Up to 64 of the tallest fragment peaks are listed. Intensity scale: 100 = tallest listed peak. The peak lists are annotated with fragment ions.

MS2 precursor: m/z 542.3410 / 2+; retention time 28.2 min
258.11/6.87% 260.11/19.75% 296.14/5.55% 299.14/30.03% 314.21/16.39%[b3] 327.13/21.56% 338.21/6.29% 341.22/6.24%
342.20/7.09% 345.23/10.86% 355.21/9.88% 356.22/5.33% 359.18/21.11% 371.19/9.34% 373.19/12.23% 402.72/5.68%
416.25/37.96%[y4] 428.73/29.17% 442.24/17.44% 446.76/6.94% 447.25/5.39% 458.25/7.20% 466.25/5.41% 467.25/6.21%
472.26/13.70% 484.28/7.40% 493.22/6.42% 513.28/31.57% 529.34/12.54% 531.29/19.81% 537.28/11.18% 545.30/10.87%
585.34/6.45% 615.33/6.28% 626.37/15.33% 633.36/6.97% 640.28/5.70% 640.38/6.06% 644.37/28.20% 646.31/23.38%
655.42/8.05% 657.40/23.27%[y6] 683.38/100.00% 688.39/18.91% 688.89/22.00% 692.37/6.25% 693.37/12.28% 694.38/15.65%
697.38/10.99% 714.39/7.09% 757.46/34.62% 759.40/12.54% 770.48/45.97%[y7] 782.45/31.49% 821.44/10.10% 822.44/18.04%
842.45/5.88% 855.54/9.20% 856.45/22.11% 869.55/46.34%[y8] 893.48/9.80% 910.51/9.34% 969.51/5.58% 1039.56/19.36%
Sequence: TLVIQLPTAK
Match confidence: very high
Not ruled out: none close
Elemental formula: C50H90N12O14
Calculated monoisotopic mass: 1082.6699 Da
Mass error: -2.3 ppm
Protein match: Adventurous-gliding motility protein Z (aglZ, Q1D823)
Residues: 1372-1381
Residues the ladder does not order: T1-L2, Q5-L6, P7-K10
Probably co-isolated: VMQLLEQVGLASHAK, 3+, precursor 541.97. Ions: 355.21 [y3] | 359.18 [b3] | 442.24 [y4] | 472.26 [b4] | 513.28 [y5] | 585.34 [b5] | 626.37 [y6] | 683.38 [y7] | 714.39 [b6] | 782.45 [y8] | 842.45 [b7] | 910.51 [y9] | 1039.56 [y10]

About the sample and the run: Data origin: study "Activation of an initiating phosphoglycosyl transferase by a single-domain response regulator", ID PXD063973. Sample origin: Myxococcus xanthus DK 1622. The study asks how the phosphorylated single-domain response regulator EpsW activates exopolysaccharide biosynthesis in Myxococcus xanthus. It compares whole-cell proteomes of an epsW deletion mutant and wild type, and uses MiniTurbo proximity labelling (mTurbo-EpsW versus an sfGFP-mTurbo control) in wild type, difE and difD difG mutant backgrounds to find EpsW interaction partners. Sample conditions: strain: DK1622 background; material: cells. Protease used: trypsin. Acquired on Orbitrap Exploris 480 with HCD.